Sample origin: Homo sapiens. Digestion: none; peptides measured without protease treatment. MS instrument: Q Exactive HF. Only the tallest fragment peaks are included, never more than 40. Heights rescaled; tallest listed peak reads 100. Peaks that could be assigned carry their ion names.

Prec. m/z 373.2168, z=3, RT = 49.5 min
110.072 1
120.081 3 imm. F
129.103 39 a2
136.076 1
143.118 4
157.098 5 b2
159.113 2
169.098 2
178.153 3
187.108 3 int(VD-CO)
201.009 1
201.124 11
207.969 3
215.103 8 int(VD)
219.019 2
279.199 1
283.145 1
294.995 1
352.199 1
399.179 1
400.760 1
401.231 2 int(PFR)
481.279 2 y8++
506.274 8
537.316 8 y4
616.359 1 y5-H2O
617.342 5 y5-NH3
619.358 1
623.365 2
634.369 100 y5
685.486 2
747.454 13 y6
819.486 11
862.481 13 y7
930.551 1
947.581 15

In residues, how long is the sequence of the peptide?
Length: 10 residues.

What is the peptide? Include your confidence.
GVVDIPFRSK (confidence 0.99)